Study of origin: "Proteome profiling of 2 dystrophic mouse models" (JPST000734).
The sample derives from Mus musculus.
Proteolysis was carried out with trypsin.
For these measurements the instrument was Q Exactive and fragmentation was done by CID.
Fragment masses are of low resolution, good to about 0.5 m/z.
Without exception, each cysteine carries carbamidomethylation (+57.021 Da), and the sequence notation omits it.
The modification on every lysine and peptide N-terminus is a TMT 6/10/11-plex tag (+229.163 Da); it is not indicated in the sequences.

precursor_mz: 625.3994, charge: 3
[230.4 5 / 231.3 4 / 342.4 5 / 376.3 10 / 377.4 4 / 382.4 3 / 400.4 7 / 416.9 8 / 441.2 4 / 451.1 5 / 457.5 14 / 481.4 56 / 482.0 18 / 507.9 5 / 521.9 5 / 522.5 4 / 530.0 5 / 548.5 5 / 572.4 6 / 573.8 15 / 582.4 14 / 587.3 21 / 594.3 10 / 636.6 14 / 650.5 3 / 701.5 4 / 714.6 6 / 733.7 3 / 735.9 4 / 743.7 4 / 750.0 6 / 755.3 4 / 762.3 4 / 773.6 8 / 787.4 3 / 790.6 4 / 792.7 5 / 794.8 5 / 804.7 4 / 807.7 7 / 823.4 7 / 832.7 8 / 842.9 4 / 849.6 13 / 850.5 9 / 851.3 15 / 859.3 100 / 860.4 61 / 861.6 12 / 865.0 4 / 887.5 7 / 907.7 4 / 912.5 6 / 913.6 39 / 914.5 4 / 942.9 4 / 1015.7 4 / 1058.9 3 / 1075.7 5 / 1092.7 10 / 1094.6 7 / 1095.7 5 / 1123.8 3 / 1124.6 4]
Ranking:
1. KNPDEVKK (prob. 0.99)
Mods: only the fixed ones
Molecular formula: C73[13C]16H152N16[15N]4O22
Calculated monoisotopic mass: 1873.1808 Da
Explained intensity: 27%
Bonds covered: 5 of 7
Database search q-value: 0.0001
Taxon: Mus musculus
Assignments:
[230.4 5 = ? / 231.3 4 = ? / 342.4 5 = ? / 376.3 10 = y1 / 377.4 4 = ? / 382.4 3 = ? / 400.4 7 = ? / 416.9 8 = y3²⁺ / 441.2 4 = ? / 451.1 5 = ? / 457.5 14 = b4²⁺ / 481.4 56 = y4²⁺ / 482.0 18 = ? / 507.9 5 = ? / 521.9 5 = b5²⁺ / 522.5 4 = ? / 530.0 5 = ? / 548.5 5 = ? / 572.4 6 = ? / 573.8 15 = ? / 582.4 14 = ? / 587.3 21 = y6²⁺ or b1 / 594.3 10 = ? / 636.6 14 = ? / 650.5 3 = ? / 701.5 4 = b2 / 714.6 6 = ? / 733.7 3 = y2 / 735.9 4 = ? / 743.7 4 = ? / 750.0 6 = b7²⁺ / 755.3 4 = ? / 762.3 4 = ? / 773.6 8 = ? / 787.4 3 = ? / 790.6 4 = ? / 792.7 5 = ? / 794.8 5 = ? / 804.7 4 = ? / 807.7 7 = ? / 823.4 7 = ? / 832.7 8 = y3 / 842.9 4 = ? / 849.6 13 = ? / 850.5 9 = ? / 851.3 15 = ? / 859.3 100 = ? / 860.4 61 = ? / 861.6 12 = ? / 865.0 4 = ? / 887.5 7 = ? / 907.7 4 = ? / 912.5 6 = ? / 913.6 39 = b4 / 914.5 4 = b4 isotope / 942.9 4 = ? / 1015.7 4 = ? / 1058.9 3 = ? / 1075.7 5 = ? / 1092.7 10 = ? / 1094.6 7 = ? / 1095.7 5 = ? / 1123.8 3 = ? / 1124.6 4 = ?]